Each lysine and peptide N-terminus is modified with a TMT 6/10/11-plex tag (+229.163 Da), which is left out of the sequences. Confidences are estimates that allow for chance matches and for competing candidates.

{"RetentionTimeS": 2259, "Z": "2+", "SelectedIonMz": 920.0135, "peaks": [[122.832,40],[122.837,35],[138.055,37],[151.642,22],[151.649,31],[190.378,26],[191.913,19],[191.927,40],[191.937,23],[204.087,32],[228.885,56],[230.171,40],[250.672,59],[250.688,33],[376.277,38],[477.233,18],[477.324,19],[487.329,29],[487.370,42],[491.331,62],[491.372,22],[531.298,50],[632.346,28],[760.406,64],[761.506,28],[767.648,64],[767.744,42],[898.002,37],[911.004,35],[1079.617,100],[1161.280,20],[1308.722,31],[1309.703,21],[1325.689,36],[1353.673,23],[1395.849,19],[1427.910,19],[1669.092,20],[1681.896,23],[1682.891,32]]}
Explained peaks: 376.28: y1+; 477.32: y2+; 1079.62: y8+; 1308.72: y10+; 531.30: b3+; 632.35: b4+; 760.41: b5+; 911.00: prec-H2O++; 230.17: whole tag
Peptide: TAETQPTTTTTTK [0.90]
Share of listed intensity explained: 29%
Observed mass: 1838.012 Da

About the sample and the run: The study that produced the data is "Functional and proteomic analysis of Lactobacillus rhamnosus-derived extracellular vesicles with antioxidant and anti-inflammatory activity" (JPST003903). The biological source of the sample is Lacticaseibacillus rhamnosus. The digesting enzyme was trypsin. The technique used to fragment the peptides was HCD.